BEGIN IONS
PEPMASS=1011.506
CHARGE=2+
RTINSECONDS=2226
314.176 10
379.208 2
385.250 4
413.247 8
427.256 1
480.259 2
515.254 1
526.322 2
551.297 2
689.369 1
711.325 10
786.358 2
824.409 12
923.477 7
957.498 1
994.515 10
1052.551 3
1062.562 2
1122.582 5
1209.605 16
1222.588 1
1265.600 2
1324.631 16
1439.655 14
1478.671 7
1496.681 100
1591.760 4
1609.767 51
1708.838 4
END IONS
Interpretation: LAEVIGDDSQAVIC[Carbamidomethyl]ATGFR
Posterior probability: 99%
Not ruled out: -
PTMs: carbamidomethylation on C14
Molecular formula: C86H140N24O30S
Theoretical neutral mass: 2020.9888 Da
Share of listed intensity explained: 91%
Cleavages seen: 14 of 18
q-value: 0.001
From protein: Uncharacterized protein At2g34460, chloroplastic (At2g34460, Q8H124)
Residues: 107-125
Neutral mass: 2020.997 Da
Marked peaks:
  1496.681 y14
  1609.767 y15
  1324.631 y12
  1209.605 y11
  1439.655 y13
  824.409 y7
  994.515 y9
  711.325 y6
  314.176 b3
  923.477 y8
  1478.671 y14-H2O
  1122.582 y10
  1708.838 y16
  1591.760 y15-H2O
  551.297 y5
  480.259 y4
  379.208 y3
  526.322 b5

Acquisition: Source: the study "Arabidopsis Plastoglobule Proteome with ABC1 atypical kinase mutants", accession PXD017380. Material from Arabidopsis thaliana was analysed. Experimental condition: strain: Col-0; time: 2.5 weeks growth; medium: soil, 16 hour photoperiod. Peptides were produced with trypsin as the protease. Tandem mass spectra were obtained on Q Exactive.